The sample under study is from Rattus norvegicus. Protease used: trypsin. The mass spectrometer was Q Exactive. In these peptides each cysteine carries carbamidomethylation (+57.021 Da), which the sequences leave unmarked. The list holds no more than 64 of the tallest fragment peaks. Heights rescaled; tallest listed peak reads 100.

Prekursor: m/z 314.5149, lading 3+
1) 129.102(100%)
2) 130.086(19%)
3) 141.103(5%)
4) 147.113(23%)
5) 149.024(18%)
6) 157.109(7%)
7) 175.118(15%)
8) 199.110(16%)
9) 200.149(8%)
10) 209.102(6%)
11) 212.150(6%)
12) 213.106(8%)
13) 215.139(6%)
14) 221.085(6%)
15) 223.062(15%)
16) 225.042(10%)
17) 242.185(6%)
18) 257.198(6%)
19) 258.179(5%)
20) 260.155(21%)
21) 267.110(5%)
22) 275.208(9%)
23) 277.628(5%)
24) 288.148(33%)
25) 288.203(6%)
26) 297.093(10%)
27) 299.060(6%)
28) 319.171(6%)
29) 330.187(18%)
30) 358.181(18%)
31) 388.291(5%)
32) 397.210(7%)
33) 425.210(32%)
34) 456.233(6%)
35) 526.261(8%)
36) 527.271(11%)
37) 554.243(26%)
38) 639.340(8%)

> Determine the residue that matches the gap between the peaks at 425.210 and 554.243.
Taking the difference yields 129.033, in agreement with glutamate (E), residue mass 129.043.

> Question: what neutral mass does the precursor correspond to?
940.523 Da, obtained as 3 × (m/z − 1.00728).

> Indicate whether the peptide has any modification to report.
No.

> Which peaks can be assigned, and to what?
{"y1 +K": 147.113, "y2 +K": 275.208, "y3 +I": 388.291, "b2 +RM": 288.148, "b3 +H": 425.210, "b3(2+)": 213.106, "b4 +E": 554.243, "b4(2+)": 277.628, "y1-18": 129.102, "y1-17": 130.086, "y2-18": 257.198, "y2-17": 258.179, "a2": 260.155, "a3": 397.210}

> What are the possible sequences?
RMHEIKK
How sure: 99%
Also possible: none close
Likely interfering peptide: RGGSLPAHHQAHGSR, 5+, precursor 314.36. Ions: y1 175.118, y3 319.171, b4 358.181, y4 456.233, y5 527.271